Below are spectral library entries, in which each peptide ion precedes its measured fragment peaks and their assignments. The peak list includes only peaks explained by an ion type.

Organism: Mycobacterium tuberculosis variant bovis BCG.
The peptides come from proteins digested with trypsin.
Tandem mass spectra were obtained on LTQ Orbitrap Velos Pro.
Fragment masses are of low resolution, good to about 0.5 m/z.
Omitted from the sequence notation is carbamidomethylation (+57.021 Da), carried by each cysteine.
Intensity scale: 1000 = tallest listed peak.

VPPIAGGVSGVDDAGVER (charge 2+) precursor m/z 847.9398
[379.3, 35] "a4"
[407.3, 15] "b4"
[450.3, 25] "a5"
[478.3, 77] "b5"
[479.4, 19] "b5+i"
[531.3, 106] "y5"
[535.3, 31] "b6"
[592.3, 44] "b7"
[646.3, 69] "y6"
[691.4, 113] "b8"
[692.5, 34] "b8+i"
[749.8, 175] "y16^2"
[760.6, 22] "b9-H2O"
[761.4, 63] "y7"
[778.5, 42] "b9"
[798.6, 1000] "y17^2"
[835.6, 34] "b10"
[860.4, 19] "y8"
[917.5, 129] "y9"
[918.5, 34] "y9+i"
[934.5, 36] "b11"
[935.5, 18] "b11+i"
[1004.5, 202] "y10"
[1005.5, 71] "y10+i"
[1049.5, 41] "b12"
[1050.5, 16] "b12+i"
[1103.6, 29] "y11"
[1104.6, 22] "y11+i"
[1160.6, 71] "y12"
[1161.6, 32] "y12+i"
[1164.7, 48] "b13"
[1165.6, 29] "b13+i"
[1217.6, 245] "y13"
[1218.6, 94] "y13+i"
[1235.7, 18] "b14"
[1288.6, 93] "y14"
[1289.6, 45] "y14+i"
[1498.8, 227] "y16"
[1499.8, 142] "y16+i"
[1520.8, 16] "b17"
Confidence in the match: 99%

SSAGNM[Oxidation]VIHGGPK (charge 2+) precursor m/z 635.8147
[244.2, 59] "y2"
[301.3, 70] "y3"
[358.2, 373] "y4"
[359.2, 43] "y4+i"
[400.2, 41] "b5-NH3"
[477.4, 52] "y5-H2O"
[495.3, 580] "y5"
[496.3, 114] "y5+i"
[513.4, 559] "y10^2"
[546.3, 52] "b6-H2O"
[547.2, 107] "b6-NH3"
[549.0, 1000] "y11^2"
[564.2, 71] "b6"
[608.4, 592] "y6"
[609.5, 268] "y6+i"
[627.1, 802] "p-H2O^2"
[663.3, 53] "b7"
[707.5, 342] "y7"
[708.5, 140] "y7+i"
[759.4, 52] "b8-NH3"
[776.4, 73] "b8"
[854.5, 187] "y8"
[855.5, 97] "y8+i"
[913.5, 258] "b9"
[914.5, 122] "b9+i"
[968.6, 87] "y9"
[969.6, 48] "y9+i"
[970.5, 62] "b10"
[1025.6, 139] "y10"
[1026.6, 64] "y10+i"
Confidence in the match: 99%

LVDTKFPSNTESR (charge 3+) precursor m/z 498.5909
[185.1, 75] "a2"
[213.1, 69] "b2"
[583.9, 71] "y10^2"
[632.2, 103] "y11-H2O^2"
[641.5, 1000] "y11^2"
[691.0, 54] "y12^2"
Confidence in the match: 99%

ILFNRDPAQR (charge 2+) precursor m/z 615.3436
[454.3, 28] "y4-NH3"
[471.3, 900] "y4"
[472.3, 118] "y4+i"
[606.6, 66] "p-H2O^2"
[759.5, 1000] "b6"
[760.4, 279] "b6+i"
[1055.6, 30] "b9"
Confidence in the match: 98%